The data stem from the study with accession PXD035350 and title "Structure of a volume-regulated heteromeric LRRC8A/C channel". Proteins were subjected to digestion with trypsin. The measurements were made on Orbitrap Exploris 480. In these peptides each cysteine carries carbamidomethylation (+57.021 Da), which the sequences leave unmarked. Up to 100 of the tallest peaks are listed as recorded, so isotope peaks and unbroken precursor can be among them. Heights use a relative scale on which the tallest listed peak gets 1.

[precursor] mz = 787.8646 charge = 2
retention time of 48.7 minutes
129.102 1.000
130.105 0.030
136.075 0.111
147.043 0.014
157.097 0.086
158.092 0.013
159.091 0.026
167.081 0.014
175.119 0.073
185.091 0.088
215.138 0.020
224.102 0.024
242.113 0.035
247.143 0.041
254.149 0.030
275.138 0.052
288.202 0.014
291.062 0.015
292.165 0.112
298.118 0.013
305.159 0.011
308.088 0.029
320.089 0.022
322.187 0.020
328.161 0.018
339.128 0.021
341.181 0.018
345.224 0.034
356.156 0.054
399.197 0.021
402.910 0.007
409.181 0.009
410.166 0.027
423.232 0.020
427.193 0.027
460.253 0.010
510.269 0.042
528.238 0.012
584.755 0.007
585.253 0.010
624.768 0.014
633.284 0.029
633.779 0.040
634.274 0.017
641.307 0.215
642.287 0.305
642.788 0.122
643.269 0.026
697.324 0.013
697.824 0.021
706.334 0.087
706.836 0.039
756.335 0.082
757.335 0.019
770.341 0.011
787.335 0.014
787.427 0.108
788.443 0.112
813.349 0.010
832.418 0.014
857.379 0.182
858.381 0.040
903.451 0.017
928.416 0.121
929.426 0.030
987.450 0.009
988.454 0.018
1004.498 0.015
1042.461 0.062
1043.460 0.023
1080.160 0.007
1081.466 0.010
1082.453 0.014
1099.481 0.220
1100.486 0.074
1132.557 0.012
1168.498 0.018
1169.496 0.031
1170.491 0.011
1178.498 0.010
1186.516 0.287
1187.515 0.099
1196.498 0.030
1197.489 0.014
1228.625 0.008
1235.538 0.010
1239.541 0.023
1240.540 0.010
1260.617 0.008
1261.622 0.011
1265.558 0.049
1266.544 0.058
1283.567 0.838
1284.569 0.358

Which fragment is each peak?
- 136.075: imm(Y)
- 157.097: internal PS-CO
- 158.092: y1-NH3
- 167.081: internal PS-H2O
- 175.119: y1
- 185.091: internal PS
- 224.102: internal PSG-H2O
- 242.113: internal PSG
- 275.138: b2-NH3
- 292.165: b2
- 305.159: y2-NH3
- 322.187: y2
- 356.156: internal PSGN
- 423.232: y3
- 427.193: internal PSGNA
- 510.269: y4
- 528.238: internal PSGNAT
- 584.755: y11-H2O++
- 585.253: y11-NH3++
- 633.284: y12-H2O++
- 633.779: y12-NH3++
- 641.307: y5
- 642.287: y12++
- 642.788: y12++ M+1
- 697.324: y13-H2O++
- 697.824: y13-NH3++
- 706.334: y13++
- 706.836: y13++ M+1
- 756.335: y6
- 757.335: y6 M+1
- 857.379: y7
- 858.381: y7 M+1
- 928.416: y8
- 929.426: y8 M+1
- 1042.461: y9
- 1043.460: y9 M+1
- 1081.466: y10-H2O
- 1082.453: y10-NH3
- 1099.481: y10
- 1100.486: y10 M+1
- 1168.498: y11-H2O
- 1169.496: y11-NH3
- 1170.491: y11-NH3 M+1
- 1186.516: y11
- 1187.515: y11 M+1
- 1235.538: b12-H2O
- 1265.558: y12-H2O
- 1266.544: y12-NH3
- 1283.567: y12
- 1284.569: y12 M+1

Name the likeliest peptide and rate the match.
YKPSGNATDMSTFR [0.99]